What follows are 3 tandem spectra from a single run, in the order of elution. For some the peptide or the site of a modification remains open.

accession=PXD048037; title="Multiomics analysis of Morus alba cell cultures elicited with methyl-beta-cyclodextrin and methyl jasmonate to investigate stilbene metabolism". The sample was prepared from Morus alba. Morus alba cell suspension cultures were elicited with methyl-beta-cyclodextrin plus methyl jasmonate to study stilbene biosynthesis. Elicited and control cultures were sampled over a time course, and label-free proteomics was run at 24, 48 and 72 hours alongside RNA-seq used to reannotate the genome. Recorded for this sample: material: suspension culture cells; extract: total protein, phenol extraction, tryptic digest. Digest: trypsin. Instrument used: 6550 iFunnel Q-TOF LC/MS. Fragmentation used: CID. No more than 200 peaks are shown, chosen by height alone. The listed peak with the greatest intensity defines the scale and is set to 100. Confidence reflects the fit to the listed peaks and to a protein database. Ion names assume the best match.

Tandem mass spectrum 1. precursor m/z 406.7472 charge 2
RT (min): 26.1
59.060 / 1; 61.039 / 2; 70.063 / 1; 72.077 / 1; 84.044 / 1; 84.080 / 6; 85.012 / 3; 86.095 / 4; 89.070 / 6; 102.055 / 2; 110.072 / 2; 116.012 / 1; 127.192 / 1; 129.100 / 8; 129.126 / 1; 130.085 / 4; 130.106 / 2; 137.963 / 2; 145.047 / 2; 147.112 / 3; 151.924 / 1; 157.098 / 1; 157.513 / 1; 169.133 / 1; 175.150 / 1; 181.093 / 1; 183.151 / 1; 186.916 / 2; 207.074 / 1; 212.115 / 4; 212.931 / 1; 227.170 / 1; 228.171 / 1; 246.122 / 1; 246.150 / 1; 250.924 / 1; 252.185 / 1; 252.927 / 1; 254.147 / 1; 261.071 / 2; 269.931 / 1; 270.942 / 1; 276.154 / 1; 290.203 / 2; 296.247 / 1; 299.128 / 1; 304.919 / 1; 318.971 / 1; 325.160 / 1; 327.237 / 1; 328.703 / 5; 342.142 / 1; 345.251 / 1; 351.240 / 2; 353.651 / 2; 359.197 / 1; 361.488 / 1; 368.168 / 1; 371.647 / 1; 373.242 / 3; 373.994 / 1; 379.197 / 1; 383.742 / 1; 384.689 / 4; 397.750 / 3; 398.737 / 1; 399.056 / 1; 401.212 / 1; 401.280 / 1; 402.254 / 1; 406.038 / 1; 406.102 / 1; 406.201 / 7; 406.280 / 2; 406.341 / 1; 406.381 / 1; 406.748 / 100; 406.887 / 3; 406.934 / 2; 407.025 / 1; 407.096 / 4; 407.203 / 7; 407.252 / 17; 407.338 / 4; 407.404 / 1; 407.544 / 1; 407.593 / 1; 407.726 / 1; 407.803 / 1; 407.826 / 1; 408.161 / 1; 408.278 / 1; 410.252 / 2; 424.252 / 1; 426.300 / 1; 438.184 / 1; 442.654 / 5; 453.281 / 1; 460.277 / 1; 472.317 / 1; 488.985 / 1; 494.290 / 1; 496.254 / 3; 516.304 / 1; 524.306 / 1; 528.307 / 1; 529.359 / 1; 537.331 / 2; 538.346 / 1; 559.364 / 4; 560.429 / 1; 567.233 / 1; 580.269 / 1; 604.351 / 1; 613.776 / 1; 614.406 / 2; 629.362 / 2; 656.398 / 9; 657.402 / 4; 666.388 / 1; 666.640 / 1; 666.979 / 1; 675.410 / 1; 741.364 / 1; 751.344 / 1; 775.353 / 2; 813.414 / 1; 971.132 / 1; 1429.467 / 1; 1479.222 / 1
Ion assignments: 70.063 is imm(P) | 84.044 is imm(E-H2O) | 84.080 is imm(K-NH3) | 86.095 is imm(L/I) | 102.055 is imm(E) | 129.100 is a1 | 130.085 is y1-NH3 | 147.112 is y1 | 157.098 is b1 | 254.147 is b2 | 276.154 is y2 | 328.703 is y6 2+ | 397.750 is parent-H2O 2+ | 406.748 is parent 2+ | 424.252 is b4 | 537.331 is b5 | 656.398 is y6 | 657.402 is y6 isotope | 666.388 is b6
Match: [Formyl]-KPGLLEK 85% / K[Formyl]PGLLEK 5%
These differ only in where the modification sits.
Theoretical neutral mass: 811.4804 Da; Precursor mass error: -0.6 ppm; Source protein: Dehydrin ERD10 (L484_011671, W9RF95); Position in protein: 94-100; Observed mass: 811.480 Da

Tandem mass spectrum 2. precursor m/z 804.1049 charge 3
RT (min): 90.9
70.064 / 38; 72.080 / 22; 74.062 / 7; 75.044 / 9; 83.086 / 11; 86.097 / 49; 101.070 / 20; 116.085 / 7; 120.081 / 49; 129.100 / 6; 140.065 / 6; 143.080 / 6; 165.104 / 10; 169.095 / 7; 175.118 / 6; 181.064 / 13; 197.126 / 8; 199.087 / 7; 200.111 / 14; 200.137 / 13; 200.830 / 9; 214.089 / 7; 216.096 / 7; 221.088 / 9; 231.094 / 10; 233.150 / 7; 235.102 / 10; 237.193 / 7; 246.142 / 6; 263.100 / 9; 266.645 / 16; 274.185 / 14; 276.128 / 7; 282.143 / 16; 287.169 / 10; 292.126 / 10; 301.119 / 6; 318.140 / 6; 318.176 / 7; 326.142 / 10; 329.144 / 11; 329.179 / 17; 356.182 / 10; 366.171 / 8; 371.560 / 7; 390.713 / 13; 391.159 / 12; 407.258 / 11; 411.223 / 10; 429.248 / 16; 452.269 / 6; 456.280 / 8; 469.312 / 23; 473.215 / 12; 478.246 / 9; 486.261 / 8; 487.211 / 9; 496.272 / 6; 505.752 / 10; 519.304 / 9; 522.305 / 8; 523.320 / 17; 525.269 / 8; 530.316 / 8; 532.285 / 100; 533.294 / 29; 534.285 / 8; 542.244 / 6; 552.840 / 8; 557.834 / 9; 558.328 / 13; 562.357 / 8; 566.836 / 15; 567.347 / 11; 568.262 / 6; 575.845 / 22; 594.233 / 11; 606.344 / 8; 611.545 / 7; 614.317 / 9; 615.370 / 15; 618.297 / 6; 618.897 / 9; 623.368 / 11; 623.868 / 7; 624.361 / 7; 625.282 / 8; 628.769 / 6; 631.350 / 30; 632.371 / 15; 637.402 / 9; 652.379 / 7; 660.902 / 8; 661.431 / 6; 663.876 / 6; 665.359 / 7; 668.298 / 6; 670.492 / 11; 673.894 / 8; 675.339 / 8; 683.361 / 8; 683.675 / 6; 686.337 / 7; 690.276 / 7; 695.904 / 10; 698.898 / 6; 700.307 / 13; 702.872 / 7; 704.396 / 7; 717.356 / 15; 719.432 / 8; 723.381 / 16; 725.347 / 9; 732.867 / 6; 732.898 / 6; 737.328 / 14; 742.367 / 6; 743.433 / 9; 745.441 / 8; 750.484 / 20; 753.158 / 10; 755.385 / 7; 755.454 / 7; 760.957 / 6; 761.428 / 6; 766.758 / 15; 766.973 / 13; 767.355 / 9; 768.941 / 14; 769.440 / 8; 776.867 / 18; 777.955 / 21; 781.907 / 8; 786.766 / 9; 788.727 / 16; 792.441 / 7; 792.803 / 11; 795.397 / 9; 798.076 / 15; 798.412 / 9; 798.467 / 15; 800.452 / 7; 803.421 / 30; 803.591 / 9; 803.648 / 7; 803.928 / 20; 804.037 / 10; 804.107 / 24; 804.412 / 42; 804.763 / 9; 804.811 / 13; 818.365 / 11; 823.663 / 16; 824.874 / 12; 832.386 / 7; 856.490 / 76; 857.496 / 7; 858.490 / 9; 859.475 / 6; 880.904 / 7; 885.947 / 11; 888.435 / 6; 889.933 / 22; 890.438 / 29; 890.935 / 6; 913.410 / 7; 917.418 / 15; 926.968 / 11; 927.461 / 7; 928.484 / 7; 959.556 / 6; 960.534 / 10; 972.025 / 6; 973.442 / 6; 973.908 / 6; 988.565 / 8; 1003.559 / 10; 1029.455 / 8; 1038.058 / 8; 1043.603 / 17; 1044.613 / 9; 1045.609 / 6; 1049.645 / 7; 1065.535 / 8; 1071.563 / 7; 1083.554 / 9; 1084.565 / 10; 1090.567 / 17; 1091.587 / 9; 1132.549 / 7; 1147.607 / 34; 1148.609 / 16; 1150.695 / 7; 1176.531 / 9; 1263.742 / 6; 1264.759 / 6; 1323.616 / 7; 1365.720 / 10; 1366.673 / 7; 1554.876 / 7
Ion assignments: 72.080 is imm(V) | 86.097 is imm(L/I) | 101.070 is imm(Q) | 175.118 is y1 | 798.076 is parent-NH3 3+ | 798.412 is parent-NH3 3+ isotope | 926.968 is b17 2+ | 927.461 is b17 2+ isotope | 1090.567 is y20-NH3 2+
Match: IVSSIEQKEESRGNASHVVAIR with an M+1 precursor 15% / Q[Deamidated]VSLPTATLDGPANPVGALSSALTK with an M+1 precursor 15% / QVSLPTATLDGPAN[Deamidated]PVGALSSALTK with an M+1 precursor 5%
Observed mass: 2409.293 Da (M+1 peak)

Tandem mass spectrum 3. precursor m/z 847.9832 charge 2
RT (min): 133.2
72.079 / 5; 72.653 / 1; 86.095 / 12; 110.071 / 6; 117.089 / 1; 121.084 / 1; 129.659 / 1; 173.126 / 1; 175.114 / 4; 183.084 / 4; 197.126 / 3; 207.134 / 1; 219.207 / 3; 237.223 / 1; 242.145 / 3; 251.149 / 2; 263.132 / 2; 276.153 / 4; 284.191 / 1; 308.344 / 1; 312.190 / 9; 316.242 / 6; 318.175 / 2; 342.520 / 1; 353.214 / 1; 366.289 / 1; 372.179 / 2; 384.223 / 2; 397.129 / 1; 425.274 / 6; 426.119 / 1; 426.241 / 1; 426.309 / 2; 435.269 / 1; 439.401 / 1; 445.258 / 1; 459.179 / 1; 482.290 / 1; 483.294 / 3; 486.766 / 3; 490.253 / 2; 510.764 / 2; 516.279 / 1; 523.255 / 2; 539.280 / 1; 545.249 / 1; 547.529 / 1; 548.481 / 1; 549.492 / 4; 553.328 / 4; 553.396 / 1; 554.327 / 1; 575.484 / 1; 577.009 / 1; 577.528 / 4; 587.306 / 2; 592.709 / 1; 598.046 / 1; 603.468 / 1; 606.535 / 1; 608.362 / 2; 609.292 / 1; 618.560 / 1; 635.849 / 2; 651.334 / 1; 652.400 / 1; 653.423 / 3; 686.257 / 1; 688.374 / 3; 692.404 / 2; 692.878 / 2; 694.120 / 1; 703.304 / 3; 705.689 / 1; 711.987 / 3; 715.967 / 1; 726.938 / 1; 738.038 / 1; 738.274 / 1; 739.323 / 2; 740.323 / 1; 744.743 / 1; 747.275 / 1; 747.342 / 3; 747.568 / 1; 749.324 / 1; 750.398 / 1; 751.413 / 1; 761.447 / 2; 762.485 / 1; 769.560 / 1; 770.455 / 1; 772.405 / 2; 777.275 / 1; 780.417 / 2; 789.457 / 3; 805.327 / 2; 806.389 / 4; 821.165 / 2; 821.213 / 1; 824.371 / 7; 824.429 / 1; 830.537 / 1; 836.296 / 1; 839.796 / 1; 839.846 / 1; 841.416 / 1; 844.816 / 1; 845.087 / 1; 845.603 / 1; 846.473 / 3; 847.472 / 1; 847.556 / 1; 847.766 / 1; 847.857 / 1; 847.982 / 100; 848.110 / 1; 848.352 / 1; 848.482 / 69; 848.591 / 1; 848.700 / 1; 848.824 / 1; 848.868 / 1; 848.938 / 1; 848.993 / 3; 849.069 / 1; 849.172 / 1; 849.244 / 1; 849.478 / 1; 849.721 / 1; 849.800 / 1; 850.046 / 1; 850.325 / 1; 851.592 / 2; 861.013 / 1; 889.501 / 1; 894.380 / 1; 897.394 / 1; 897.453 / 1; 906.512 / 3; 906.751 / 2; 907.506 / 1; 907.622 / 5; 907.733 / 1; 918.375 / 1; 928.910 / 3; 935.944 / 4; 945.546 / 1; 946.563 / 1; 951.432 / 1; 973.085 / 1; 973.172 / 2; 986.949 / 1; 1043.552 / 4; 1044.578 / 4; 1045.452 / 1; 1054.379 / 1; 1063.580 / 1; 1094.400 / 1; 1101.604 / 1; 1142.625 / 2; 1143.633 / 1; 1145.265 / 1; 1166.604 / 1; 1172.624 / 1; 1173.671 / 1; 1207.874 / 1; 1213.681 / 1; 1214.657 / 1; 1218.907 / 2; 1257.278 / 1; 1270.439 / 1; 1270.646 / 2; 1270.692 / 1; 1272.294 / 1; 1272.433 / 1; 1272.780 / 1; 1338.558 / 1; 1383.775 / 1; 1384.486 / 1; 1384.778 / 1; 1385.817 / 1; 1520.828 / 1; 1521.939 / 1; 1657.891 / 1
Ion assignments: 72.079 is imm(V) | 86.095 is imm(L/I) | 110.071 is imm(H) | 284.191 is a3 | 312.190 is b3 | 425.274 is b4 | 435.269 is y3 | 482.290 is b5 | 553.328 is b6 | 554.327 is b6 isotope | 635.849 is y12 2+ | 651.334 is y5 | 652.400 is b7 | 692.404 is y13 2+ | 750.398 is y6 | 789.457 is b8 | 847.982 is parent 2+ | 848.482 is parent 2+ isotope | 906.512 is y8 | 945.546 is b10 | 1043.552 is y9 | 1142.625 is y10 | 1143.633 is y10 isotope | 1173.671 is b12 | 1213.681 is y11 | 1270.692 is y12 | 1383.775 is y13 | 1384.778 is y13 isotope | 1520.828 is b15
Match: [Formyl]-GILLGAVHGVVESLFR 85%
Theoretical neutral mass: 1693.9515 Da; Precursor mass error: +0.2 ppm; Source protein: Acetohydroxy-acid reductoisomerase (L484_004803, W9R9X3); Position in protein: 307-322; Observed mass: 1693.952 Da